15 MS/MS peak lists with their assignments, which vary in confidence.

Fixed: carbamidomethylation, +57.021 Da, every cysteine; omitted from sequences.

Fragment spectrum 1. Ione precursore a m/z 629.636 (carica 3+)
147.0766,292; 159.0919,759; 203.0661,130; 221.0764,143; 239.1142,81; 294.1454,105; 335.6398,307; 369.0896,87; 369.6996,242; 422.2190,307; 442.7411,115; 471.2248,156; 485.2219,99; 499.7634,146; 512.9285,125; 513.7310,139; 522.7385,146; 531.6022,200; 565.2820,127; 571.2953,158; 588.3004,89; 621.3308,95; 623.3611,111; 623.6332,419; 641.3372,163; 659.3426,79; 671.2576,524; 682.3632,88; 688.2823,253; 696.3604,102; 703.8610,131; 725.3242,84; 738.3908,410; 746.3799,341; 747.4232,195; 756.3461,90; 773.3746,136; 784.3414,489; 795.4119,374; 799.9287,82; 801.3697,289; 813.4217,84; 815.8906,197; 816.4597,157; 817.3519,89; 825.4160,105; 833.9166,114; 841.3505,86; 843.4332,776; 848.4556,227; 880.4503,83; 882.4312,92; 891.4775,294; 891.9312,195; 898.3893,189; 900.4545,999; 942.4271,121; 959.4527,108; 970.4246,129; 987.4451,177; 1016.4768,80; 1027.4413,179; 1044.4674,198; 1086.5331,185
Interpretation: QQCRDLWGPGARVAADS - fairly confident
Modifications: only the fixed ones
Calculated monoisotopic mass: 1885.8853 Da
Intensity explained: 60%
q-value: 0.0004
Taxon: Mus musculus
Assignments: imm(W) 159.0919; y2-H2O 203.0661; y2 221.0764; b2-H2O 239.1142; b5-H2O++ 335.6398; y9++ 422.2190; b7-H2O++ 485.2219; b8-H2O++ 513.7310; b8++ 522.7385; internal RDLW 571.2953; precursor-H2O+++ 623.6332; b5-NH3 671.2576; b5 688.2823; y8 746.3799; a6 773.3746; b6-NH3 784.3414; b6 801.3697; y15++ 815.8906; y9-H2O 825.4160; b15++ 833.9166; y9 843.4332; y10 900.4545; a7 959.4527; b7-NH3 970.4246; b7 987.4451; a8 1016.4768; b8-NH3 1027.4413; b8 1044.4674; y11 1086.5331

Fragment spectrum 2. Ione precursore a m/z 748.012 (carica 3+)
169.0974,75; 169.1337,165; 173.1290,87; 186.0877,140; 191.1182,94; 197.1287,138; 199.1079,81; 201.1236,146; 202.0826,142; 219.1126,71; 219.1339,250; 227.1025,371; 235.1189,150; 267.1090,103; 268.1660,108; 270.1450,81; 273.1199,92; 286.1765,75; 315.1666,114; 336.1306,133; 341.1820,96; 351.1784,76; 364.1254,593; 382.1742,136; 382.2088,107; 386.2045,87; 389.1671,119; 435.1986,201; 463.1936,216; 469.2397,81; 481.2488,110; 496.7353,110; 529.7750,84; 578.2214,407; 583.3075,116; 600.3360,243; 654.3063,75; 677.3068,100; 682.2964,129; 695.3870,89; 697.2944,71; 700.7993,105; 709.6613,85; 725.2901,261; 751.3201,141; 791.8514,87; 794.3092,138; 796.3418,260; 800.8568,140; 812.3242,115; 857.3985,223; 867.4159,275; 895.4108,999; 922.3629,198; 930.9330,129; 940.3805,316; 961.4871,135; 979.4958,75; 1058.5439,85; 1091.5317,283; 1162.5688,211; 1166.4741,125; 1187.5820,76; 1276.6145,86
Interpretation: (-17.03)-QDHVDFSQPEPHTVLFHEP - confident
Modifications: cyclisation to pyroglutamate on the N-terminus
Calculated monoisotopic mass: 2241.0127 Da
Intensity explained: 50%
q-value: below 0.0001
Taxon: Mus musculus
Assignments: internal TV-CO 173.1290; internal TV 201.1236; y2-H2O 227.1025; internal PH 235.1189; internal HE 267.1090; a3 336.1306; b3 364.1254; y3 382.1742; a4 435.1986; b4 463.1936; y8-H2O++ 481.2488; y9-H2O++ 529.7750; b5 578.2214; internal PHTVLF 695.3870; a6 697.2944; b12++ 700.7993; b6 725.2901; b13++ 751.3201; b14-H2O++ 791.8514; b7-H2O 794.3092; b14++ 800.8568; b7 812.3242; b15++ 857.3985; b8-H2O 922.3629; b16++ 930.9330; b8 940.3805; y8-H2O 961.4871; y8 979.4958; y9-H2O 1058.5439; b10 1166.4741; y10-H2O 1187.5820

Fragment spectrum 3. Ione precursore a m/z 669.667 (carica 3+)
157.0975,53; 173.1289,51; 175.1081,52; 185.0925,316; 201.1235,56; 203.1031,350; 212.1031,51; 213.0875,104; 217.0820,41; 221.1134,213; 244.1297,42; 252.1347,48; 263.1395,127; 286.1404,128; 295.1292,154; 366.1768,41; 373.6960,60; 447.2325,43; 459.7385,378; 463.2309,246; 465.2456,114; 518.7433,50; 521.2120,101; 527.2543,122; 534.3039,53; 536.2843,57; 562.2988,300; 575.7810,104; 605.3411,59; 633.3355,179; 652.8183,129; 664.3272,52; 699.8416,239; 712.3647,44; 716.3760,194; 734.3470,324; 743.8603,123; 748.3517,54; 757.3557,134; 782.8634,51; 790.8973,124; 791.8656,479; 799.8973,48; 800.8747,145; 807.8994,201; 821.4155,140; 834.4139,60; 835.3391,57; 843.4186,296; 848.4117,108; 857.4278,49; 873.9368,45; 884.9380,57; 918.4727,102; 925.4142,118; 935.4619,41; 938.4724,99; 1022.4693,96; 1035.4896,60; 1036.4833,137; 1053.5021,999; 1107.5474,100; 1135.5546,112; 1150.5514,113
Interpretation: KKFGNSEFDPPGPNVATTT - fairly confident
Modifications: none
Calculated monoisotopic mass: 2005.9745 Da
Intensity explained: 44%
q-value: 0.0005
Taxon: Mus musculus
Assignments: y2-H2O 203.1031; y2 221.1134; internal PPG 252.1347; internal PGPN 366.1768; internal KFGN 447.2325; internal PPGPN 463.2309; internal PGPNV 465.2456; b9-NH3++ 518.7433; b9++ 527.2543; internal PGPNVA 536.2843; internal PPGPNV 562.2988; b10++ 575.7810; b12++ 652.8183; b15++ 807.8994; b16-H2O++ 834.4139; b16++ 843.4186; b17-H2O++ 884.9380; b18-H2O++ 935.4619; b8 938.4724; b9-H2O 1035.4896; b9-NH3 1036.4833; b9 1053.5021; b10 1150.5514

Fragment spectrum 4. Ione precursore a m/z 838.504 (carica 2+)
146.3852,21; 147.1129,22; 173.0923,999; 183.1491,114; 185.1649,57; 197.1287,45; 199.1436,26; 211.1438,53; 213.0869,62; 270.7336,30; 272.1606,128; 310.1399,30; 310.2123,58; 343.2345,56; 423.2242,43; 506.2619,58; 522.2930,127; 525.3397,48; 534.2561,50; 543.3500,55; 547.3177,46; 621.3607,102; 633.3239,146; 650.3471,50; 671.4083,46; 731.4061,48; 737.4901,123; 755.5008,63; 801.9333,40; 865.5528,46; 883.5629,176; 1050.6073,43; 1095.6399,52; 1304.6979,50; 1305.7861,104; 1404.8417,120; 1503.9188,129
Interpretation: VIKSLTIQPDPIVVPG - fairly confident
Modifications: none
Calculated monoisotopic mass: 1674.9920 Da
Intensity explained: 77%
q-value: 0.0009
Taxon: Mus musculus
Assignments: y2 173.0923; internal PI-CO 183.1491; a2 185.1649; internal VP 197.1287; internal VV 199.1436; internal PI 211.1438; internal PD 213.0869; y3 272.1606; internal PDP 310.1399; internal PIV 310.2123; internal PDPI 423.2242; internal PDPIV 522.2930; internal PDPIVV 621.3607; b7-H2O 737.4901; b7 755.5008; b8-H2O 865.5528; b8 883.5629; b10 1095.6399; b12 1305.7861; b13 1404.8417; b14 1503.9188

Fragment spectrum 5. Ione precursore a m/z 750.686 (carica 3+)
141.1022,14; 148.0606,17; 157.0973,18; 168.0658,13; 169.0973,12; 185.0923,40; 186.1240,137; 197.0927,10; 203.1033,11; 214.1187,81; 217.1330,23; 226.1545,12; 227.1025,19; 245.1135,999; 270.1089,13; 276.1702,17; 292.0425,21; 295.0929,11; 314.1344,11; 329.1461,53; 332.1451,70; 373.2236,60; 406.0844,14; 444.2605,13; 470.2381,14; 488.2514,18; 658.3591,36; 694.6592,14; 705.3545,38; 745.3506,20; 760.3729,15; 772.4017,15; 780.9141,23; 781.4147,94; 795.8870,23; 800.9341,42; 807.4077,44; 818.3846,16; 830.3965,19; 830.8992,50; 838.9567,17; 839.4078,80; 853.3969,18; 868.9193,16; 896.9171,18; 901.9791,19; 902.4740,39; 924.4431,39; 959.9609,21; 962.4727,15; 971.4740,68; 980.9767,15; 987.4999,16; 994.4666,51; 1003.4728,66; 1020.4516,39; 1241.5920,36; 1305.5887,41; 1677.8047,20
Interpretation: NVDPFKAVDTNRASM(+15.99)GQASPE - fairly confident
Modifications: oxidation on M15
Calculated monoisotopic mass: 2249.0383 Da
Intensity explained: 68%
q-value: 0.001
Taxon: Mus musculus
Assignments: y1 148.0606; internal SP-CO 157.0973; internal SP 185.0923; a2 186.1240; b2-NH3 197.0927; b2 214.1187; y2-H2O 227.1025; y2 245.1135; internal FK 276.1702; y3-H2O 314.1344; b3 329.1461; y3 332.1451; internal PFK 373.2236; internal PFKA 444.2605; internal DPFK 488.2514; internal PFKAVD 658.3591; b7 772.4017; y16-H2O++ 830.3965; y16++ 839.4078; b17++ 924.4431; b18++ 959.9609; b19-H2O++ 994.4666; b19++ 1003.4728; y16 1677.8047

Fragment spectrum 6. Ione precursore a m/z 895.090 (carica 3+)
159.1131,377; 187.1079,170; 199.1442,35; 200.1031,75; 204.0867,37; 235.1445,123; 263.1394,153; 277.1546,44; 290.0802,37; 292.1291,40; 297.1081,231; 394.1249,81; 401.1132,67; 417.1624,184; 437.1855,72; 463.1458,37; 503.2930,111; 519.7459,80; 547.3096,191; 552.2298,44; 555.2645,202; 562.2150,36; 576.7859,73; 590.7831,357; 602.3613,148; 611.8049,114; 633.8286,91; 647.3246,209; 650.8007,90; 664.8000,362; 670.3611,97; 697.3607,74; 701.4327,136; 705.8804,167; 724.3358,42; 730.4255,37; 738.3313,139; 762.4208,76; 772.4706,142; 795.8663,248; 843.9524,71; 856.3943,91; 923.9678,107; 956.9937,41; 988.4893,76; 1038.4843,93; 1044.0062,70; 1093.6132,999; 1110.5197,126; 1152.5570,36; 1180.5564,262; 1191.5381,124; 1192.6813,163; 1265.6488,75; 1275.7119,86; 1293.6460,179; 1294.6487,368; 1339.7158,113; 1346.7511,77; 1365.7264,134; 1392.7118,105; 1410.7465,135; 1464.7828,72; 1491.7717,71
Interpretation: SVDDYQECYLAM(+15.99)VPSHAVVARTVG - confident
Modifications: oxidation on M12
Calculated monoisotopic mass: 2682.2418 Da
Intensity explained: 48%
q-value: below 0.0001
Taxon: Bos taurus
Assignments: a2 159.1131; b2 187.1079; internal VV 199.1442; internal YL 277.1546; internal EC 290.0802; internal YQ 292.1291; internal DDY 394.1249; b4 417.1624; internal CYL 437.1855; y5 503.2930; y11++ 547.3096; b5-H2O 562.2150; y6 602.3613; y13++ 670.3611; y14-NH3++ 697.3607; y7 701.4327; y14++ 705.8804; y15-CH4SO++ 730.4255; y15++ 762.4208; y8 772.4706; y16++ 843.9524; y17++ 923.9678; y18++ 988.4893; y19-NH3++ 1044.0062; y11 1093.6132; y12 1192.6813; y13-CH4SO 1275.7119; y13 1339.7158; y14-CH4SO 1346.7511; y14 1410.7465

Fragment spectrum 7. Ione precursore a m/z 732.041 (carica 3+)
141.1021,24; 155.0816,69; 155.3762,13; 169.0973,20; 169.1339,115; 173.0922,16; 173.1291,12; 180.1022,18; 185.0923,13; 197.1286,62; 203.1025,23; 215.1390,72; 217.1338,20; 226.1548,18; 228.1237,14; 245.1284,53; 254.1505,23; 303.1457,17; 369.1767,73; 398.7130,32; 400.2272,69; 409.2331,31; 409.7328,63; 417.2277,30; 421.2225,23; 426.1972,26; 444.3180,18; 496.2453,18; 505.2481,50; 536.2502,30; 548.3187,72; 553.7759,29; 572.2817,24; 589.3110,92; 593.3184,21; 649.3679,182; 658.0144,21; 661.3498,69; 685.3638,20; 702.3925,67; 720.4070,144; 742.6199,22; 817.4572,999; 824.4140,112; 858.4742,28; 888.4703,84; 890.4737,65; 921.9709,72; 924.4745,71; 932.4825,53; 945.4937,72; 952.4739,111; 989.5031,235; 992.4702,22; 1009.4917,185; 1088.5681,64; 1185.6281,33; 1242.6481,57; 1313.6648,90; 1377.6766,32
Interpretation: IM(+15.99)RPFYQGPVGDPATYRLP - confident
Modifications: oxidation on M2
Calculated monoisotopic mass: 2193.1041 Da
Intensity explained: 83%
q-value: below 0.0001
Taxon: Mus musculus
Assignments: internal PA-CO 141.1021; internal GP 155.0816; internal PA 169.0973; internal AT 173.0922; b2-CH4SO 197.1286; internal PF-CO 217.1338; internal PF 245.1284; internal GPV 254.1505; internal PVGD 369.1767; y7-H2O++ 400.2272; y7++ 409.2331; b3 417.2277; internal TYR 421.2225; b8-H2O++ 496.2453; b8++ 505.2481; internal PFYQ 536.2502; y4 548.3187; b9++ 553.7759; internal PATYR 589.3110; y11++ 593.3184; y5 649.3679; b5 661.3498; y6-H2O 702.3925; y6 720.4070; y7 817.4572; b6 824.4140; b7-CH4SO 888.4703; a7 924.4745; y8 932.4825; b8-CH4SO 945.4937; b7 952.4739; y9 989.5031; b8-NH3 992.4702; b8 1009.4917; y10 1088.5681; y11 1185.6281; y12 1242.6481; b12-CH4SO 1313.6648

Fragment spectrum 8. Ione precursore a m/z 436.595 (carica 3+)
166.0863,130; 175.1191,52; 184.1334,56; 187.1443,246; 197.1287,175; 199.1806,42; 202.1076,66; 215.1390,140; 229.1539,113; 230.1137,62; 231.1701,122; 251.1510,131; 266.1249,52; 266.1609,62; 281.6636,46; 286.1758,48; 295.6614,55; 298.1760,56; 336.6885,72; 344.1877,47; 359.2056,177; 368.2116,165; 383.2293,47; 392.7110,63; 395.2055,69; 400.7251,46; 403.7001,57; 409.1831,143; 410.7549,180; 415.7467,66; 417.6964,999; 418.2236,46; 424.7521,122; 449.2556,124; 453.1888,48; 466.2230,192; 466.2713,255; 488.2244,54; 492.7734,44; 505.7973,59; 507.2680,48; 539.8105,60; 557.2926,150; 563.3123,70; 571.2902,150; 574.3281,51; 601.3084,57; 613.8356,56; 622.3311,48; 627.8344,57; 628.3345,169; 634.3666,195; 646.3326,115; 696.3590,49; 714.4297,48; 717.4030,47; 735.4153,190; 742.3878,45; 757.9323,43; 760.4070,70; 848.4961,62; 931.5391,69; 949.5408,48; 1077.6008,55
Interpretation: HKGPTITLTQIV - confident
Modifications: none
Calculated monoisotopic mass: 1306.7609 Da
Intensity explained: 25%
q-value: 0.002
Taxon: Mus musculus
Assignments: b4-NH3++ 202.1076; y2 231.1701; b2 266.1609; b7-H2O++ 359.2056; b7++ 368.2116; b8-H2O++ 415.7467; b8++ 424.7521; b9-H2O++ 466.2713; b6 634.3666; b7-H2O 717.4030; b7 735.4153; b8 848.4961; b9-H2O 931.5391; b9 949.5408; b10 1077.6008

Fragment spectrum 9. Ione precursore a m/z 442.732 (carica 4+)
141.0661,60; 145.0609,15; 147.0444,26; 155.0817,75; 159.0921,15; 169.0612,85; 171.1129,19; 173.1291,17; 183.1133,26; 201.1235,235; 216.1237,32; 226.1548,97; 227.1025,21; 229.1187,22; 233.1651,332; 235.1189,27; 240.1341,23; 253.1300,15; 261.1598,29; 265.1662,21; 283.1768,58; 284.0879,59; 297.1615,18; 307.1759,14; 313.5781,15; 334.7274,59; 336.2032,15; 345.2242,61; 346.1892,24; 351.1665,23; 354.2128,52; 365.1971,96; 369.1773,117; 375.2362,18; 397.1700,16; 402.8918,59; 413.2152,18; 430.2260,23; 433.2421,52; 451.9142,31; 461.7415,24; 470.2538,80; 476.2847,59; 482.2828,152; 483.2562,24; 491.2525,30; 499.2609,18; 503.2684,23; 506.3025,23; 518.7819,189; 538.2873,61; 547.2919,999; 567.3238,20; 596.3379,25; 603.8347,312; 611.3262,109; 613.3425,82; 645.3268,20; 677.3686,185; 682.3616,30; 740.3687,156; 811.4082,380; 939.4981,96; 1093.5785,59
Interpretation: EGDLFIGPKAEEHRGL - tentative; else EGDIFIGPKAEEHRGL - tentative
Assignments, assuming the first: internal GP 155.0817; b2-H2O 169.0612; y2-H2O 171.1129; internal DL-CO 201.1235; internal PK 226.1548; internal DL 229.1187; internal LF-CO 233.1651; internal LF 261.1598; internal GPK 283.1768; b3-H2O 284.0879; y5-H2O++ 297.1615; y3 345.2242; y9+++ 346.1892; internal GPKA 354.2128; y10+++ 365.1971; b4-H2O 397.1700; y11+++ 402.8918; y12+++ 451.9142; y8-NH3++ 461.7415; y8++ 470.2538; y4 482.2828; y9++ 518.7819; y10-H2O++ 538.2873; y10++ 547.2919; y11++ 603.8347; y5 611.3262; y12++ 677.3686; y6 740.3687; y7 811.4082; y8 939.4981; y10 1093.5785

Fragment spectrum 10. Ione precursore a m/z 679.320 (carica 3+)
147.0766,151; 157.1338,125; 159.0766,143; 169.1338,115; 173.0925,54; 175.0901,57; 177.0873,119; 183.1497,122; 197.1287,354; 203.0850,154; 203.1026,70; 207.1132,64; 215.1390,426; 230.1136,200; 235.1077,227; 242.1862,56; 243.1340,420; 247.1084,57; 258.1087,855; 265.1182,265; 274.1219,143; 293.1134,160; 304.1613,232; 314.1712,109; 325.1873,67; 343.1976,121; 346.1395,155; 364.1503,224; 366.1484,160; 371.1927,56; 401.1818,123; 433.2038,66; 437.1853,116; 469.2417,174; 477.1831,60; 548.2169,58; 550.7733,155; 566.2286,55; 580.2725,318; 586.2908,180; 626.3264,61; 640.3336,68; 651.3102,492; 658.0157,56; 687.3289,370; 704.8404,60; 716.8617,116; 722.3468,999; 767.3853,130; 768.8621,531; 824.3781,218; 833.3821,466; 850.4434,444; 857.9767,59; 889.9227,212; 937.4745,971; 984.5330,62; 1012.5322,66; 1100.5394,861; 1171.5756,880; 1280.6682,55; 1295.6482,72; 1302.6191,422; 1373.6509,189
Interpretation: GAEIEYAMAYSKAAFERE - confident
Modifications: none
Calculated monoisotopic mass: 2034.9357 Da
Intensity explained: 83%
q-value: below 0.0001
Taxon: Mus musculus
Assignments: internal AM-CO 175.0901; internal AM 203.0850; internal YA-CO 207.1132; internal EI-CO 215.1390; a3 230.1136; internal YA 235.1077; internal EI 243.1340; b3 258.1087; internal EY-CO 265.1182; internal AMA 274.1219; internal EY 293.1134; y2 304.1613; internal AEI 314.1712; a4 343.1976; internal EYA-H2O 346.1395; internal EYA 364.1503; internal YAM 366.1484; b4 371.1927; y3 433.2038; internal YAMA 437.1853; y8++ 469.2417; y9++ 550.7733; y4 580.2725; y10++ 586.2908; y5 651.3102; y12++ 687.3289; y6 722.3468; y13++ 768.8621; y14-H2O++ 824.3781; y14++ 833.3821; y7 850.4434; y15++ 889.9227; y8 937.4745; y9 1100.5394; y10 1171.5756; y11 1302.6191; y12 1373.6509

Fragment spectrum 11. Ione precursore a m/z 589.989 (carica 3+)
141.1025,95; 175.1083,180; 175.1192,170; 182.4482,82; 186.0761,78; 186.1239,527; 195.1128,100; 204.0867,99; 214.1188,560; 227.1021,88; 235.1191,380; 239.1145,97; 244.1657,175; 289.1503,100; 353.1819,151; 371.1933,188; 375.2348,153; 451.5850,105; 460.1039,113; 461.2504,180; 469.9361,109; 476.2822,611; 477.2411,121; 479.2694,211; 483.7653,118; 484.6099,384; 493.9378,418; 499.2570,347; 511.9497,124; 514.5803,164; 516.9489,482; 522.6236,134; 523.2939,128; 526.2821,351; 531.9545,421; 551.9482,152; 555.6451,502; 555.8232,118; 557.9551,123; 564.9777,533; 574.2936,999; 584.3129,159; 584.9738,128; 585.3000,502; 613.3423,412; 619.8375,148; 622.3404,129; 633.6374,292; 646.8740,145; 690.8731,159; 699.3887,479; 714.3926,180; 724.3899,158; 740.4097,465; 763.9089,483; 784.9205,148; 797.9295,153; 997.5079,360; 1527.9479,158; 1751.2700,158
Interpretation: (+42.01)-AKEKFERSKPHVNVG - fairly confident
Modifications: acetylation on the N-terminus
Calculated monoisotopic mass: 1766.9428 Da
Intensity explained: 19%
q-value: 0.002
Taxon: Francisella tularensis
Assignments: y2 175.1083; y3 289.1503; b3-H2O 353.1819; b3 371.1933; precursor-NH3+++ 584.3129; b10-H2O++ 613.3423; b11++ 690.8731; y12++ 699.3887; b12++ 740.4097; y13++ 763.9089

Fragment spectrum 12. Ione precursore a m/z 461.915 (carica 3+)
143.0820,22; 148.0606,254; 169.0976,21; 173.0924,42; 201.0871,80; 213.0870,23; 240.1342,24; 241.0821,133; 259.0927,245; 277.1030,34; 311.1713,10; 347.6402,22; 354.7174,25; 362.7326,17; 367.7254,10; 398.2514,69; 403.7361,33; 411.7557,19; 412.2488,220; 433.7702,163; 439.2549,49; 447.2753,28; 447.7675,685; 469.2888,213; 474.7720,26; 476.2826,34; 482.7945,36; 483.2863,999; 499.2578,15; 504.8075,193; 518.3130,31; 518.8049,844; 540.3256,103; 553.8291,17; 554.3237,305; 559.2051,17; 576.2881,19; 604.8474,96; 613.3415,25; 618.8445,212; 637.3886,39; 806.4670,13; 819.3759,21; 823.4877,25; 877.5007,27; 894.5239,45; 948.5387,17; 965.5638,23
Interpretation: RRAVATPAAAAAEE - fairly confident
Modifications: none
Calculated monoisotopic mass: 1382.7266 Da
Intensity explained: 78%
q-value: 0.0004
Taxon: Mus musculus
Assignments: internal AA 143.0820; y1 148.0606; internal PA 169.0976; internal AT 173.0924; internal AE 201.0871; internal PAA 240.1342; y2-H2O 259.0927; y2 277.1030; internal PAAA 311.1713; b7-H2O++ 367.7254; internal RAVA 398.2514; b8-NH3++ 403.7361; b8++ 412.2488; b9-NH3++ 439.2549; b9++ 447.7675; b10-NH3++ 474.7720; b10++ 483.2863; b11++ 518.8049; b12++ 554.3237; b13++ 618.8445; b6-H2O 637.3886; b8-NH3 806.4670; b8 823.4877; b9-NH3 877.5007; b9 894.5239; b10-NH3 948.5387; b10 965.5638

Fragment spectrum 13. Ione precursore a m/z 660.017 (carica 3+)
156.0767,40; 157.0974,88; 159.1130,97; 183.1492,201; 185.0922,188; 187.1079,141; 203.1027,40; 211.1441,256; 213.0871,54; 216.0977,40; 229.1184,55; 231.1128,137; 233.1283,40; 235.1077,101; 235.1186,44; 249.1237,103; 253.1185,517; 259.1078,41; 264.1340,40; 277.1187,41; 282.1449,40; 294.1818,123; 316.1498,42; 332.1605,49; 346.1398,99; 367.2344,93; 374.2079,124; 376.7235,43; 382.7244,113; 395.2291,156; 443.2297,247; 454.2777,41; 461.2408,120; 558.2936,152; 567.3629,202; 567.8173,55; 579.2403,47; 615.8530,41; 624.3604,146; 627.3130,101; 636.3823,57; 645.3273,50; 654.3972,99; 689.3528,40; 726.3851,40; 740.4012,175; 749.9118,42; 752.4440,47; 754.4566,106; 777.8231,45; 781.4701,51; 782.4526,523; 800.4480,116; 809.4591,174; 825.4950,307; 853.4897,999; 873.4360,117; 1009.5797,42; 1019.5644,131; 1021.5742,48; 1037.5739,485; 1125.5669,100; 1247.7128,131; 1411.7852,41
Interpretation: TPRVLSQAPSPLYSVEFS - confident
Modifications: none
Calculated monoisotopic mass: 1977.0207 Da
Intensity explained: 76%
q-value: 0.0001
Taxon: Mus musculus
Assignments: internal PS-CO 157.0974; internal SV-CO 159.1130; internal PL-CO 183.1492; internal PS 185.0922; internal SV 187.1079; internal PL 211.1441; internal SQ 216.0977; internal VE 229.1184; y2-H2O 235.1077; internal EF-CO 249.1237; y2 253.1185; internal EF-H2O 259.1078; internal PSP-H2O 264.1340; internal EF 277.1187; internal PSP 282.1449; internal SVE 316.1498; internal PLY 374.2079; b7-H2O++ 382.7244; internal PSPL 395.2291; b4 454.2777; internal SPLY 461.2408; internal PSPLY 558.2936; b5 567.3629; b11++ 567.8173; b12++ 624.3604; b6-H2O 636.3823; internal PSPLYS 645.3273; b6 654.3972; internal PLYSVE 689.3528; b14-H2O++ 740.4012; a7 754.4566; b7 782.4526; a8 825.4950; b8 853.4897; a10 1009.5797; b10-H2O 1019.5644; b10 1037.5739; b12 1247.7128

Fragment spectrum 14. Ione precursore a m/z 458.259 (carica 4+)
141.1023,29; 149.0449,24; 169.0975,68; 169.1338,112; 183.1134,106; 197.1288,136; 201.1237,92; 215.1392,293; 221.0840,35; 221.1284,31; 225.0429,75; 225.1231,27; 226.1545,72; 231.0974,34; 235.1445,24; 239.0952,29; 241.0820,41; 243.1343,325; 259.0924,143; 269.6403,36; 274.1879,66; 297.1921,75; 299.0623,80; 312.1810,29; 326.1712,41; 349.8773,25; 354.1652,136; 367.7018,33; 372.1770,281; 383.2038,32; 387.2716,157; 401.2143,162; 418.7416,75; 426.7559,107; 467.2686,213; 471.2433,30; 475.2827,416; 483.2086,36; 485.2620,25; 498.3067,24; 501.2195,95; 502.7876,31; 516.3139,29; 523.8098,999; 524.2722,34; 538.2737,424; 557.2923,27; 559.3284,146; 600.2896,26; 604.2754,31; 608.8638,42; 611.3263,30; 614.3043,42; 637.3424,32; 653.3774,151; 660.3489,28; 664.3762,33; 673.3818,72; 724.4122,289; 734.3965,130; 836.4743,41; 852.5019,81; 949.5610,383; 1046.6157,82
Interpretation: IEEIEVAPPKAHEVRI - confident
Modifications: none
Calculated monoisotopic mass: 1829.0047 Da
Intensity explained: 67%
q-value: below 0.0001
Taxon: Mus musculus
Assignments: internal AP-CO 141.1023; internal AP 169.0975; a2 215.1392; b2-H2O 225.1231; internal PK 226.1545; internal EE-CO 231.0974; internal EE-H2O 241.0820; b2 243.1343; internal EE 259.0924; internal PKA 297.1921; b3-H2O 354.1652; b3 372.1770; y3 387.2716; y7++ 426.7559; internal EIEV 471.2433; y8++ 475.2827; b4 485.2620; y4-H2O 498.3067; internal EEIE 501.2195; y4 516.3139; y9++ 523.8098; y10++ 559.3284; y11++ 608.8638; b5 614.3043; y5 653.3774; internal PPKAHE 660.3489; y12-H2O++ 664.3762; y12++ 673.3818; y6 724.4122; y7 852.5019; y8 949.5610; y9 1046.6157

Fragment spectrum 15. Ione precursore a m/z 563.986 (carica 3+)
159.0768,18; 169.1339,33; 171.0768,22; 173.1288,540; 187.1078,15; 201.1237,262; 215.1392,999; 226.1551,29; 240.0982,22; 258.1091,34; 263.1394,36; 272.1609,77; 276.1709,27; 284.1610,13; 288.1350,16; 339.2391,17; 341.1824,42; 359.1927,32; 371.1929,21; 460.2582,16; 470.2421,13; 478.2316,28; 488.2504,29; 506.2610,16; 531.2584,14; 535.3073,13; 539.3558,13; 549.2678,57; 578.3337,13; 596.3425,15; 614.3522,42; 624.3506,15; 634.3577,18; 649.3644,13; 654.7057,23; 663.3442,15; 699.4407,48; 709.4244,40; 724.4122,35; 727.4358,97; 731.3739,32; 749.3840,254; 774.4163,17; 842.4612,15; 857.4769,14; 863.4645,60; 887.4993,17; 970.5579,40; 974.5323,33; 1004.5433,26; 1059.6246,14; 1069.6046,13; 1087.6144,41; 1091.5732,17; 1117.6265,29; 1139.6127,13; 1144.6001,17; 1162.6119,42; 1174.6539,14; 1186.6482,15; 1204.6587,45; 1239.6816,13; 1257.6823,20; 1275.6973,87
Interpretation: SIASFKDPKISTSLPV - confident
Modifications: none
Calculated monoisotopic mass: 1688.9349 Da
Intensity explained: 73%
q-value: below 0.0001
Taxon: Mus musculus
Assignments: internal AS 159.0768; a2 173.1288; b2 201.1237; y2 215.1392; internal PK 226.1551; b3 272.1609; internal FK 276.1709; internal PKI 339.2391; b4-H2O 341.1824; b4 359.1927; internal SFKD 478.2316; b5-H2O 488.2504; b5 506.2610; b10-H2O++ 535.3073; internal PKISTS 614.3522; b6 634.3577; b7-H2O 731.3739; b7 749.3840; b9 974.5323; a10 1059.6246; b10-H2O 1069.6046; b10 1087.6144; b11 1174.6539; b12-H2O 1257.6823; b12 1275.6973

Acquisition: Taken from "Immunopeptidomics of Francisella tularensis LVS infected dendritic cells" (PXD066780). MHC-II (I-Ab) complexes were immunoprecipitated with Y-3P antibody, acid-eluted and cleaned by SCX and C18 solid-phase extraction. Bacterial pellets were lysed in SDC and digested with Lys-C/trypsin. Nano-LC C18 reversed phase with positive-mode HCD DDA on a Q Exactive. Enzyme: none (no digestion step). Measured on Q Exactive.